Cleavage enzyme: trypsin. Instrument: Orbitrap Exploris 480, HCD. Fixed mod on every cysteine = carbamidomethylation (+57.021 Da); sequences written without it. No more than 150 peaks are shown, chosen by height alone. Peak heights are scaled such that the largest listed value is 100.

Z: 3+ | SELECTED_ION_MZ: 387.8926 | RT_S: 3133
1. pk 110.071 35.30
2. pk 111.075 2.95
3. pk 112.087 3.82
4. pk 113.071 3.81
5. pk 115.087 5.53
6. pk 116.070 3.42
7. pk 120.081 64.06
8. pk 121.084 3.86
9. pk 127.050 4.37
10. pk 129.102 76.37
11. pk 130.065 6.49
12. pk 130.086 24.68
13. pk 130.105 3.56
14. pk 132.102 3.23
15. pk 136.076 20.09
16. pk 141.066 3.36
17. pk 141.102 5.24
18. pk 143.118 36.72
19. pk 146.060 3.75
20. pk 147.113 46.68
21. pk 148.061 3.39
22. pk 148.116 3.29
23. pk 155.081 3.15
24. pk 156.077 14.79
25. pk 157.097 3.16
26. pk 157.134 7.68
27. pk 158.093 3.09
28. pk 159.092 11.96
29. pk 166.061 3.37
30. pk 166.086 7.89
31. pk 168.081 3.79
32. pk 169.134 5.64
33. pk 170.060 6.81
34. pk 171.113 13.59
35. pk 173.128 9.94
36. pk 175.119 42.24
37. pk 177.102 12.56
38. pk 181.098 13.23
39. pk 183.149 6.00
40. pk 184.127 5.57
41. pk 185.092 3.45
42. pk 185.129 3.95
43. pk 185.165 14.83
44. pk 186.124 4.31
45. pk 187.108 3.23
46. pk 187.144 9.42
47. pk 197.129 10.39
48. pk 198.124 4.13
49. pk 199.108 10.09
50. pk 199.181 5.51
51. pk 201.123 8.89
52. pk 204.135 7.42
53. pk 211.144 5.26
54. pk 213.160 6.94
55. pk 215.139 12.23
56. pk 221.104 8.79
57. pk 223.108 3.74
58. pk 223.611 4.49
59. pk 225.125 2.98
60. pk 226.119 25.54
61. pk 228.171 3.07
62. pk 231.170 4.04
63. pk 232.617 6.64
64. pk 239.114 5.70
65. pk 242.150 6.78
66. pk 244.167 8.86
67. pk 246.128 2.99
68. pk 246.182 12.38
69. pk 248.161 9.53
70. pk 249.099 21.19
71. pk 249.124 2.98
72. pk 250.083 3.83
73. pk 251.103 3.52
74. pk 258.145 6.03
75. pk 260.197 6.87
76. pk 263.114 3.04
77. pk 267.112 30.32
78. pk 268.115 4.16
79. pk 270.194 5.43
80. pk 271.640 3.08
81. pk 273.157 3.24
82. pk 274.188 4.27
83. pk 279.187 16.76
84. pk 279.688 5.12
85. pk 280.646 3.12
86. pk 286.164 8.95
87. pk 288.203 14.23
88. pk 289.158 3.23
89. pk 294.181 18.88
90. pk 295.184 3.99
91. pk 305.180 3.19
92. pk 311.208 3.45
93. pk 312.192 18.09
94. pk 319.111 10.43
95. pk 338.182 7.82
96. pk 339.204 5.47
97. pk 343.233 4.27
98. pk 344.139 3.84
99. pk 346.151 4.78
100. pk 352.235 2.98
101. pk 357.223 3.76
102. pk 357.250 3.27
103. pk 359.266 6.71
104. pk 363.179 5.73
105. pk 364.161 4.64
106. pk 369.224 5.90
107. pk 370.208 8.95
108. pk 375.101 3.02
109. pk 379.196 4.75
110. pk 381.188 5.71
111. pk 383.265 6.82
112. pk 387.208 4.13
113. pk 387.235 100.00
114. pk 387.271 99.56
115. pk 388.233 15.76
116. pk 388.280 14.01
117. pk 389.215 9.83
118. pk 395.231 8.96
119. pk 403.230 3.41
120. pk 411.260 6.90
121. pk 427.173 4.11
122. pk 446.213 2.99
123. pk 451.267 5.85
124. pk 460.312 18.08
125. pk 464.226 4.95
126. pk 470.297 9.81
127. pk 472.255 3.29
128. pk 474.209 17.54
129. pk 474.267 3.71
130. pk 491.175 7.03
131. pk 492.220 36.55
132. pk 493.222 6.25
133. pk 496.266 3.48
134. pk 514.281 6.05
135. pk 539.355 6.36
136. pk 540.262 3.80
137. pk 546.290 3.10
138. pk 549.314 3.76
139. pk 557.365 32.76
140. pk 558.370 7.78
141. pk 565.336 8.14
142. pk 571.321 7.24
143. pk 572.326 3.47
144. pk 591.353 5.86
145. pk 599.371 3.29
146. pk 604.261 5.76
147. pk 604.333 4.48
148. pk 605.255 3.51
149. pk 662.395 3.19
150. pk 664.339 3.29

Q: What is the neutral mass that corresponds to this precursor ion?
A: 1160.656 Da, which is the difference m/z − 1.00728 multiplied by 3.

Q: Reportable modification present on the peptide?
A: No, there is none to report.

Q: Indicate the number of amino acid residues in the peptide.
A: 10 residues.

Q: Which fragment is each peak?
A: {"110.07": "H immonium", "111.08": "H immonium isotope", "129.10": "y1-H2O+", "130.09": "y1-NH3+", "130.11": "y1-H2O+ isotope", "147.11": "y1+", "148.12": "y1+ isotope", "228.17": "y2-H2O+", "239.11": "a2+", "246.18": "y2+", "249.10": "b2-H2O+", "267.11": "b2+", "268.12": "b2+ isotope", "279.19": "y5++", "279.69": "y5++ isotope", "294.18": "internal IPT-H2O", "295.18": "internal IPT-H2O isotope", "312.19": "internal IPT", "339.20": "internal PQI", "346.15": "b3-H2O+", "359.27": "y3+", "363.18": "internal HPQ", "364.16": "b3+", "411.26": "internal PTLV", "460.31": "y4+", "464.23": "a4+", "474.21": "b4-H2O+", "492.22": "b4+", "493.22": "b4+ isotope", "539.36": "y5-H2O+", "557.37": "y5+", "558.37": "y5+ isotope"}

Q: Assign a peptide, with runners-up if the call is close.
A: EHPQIPTLVK
Confidence in the match: 0.99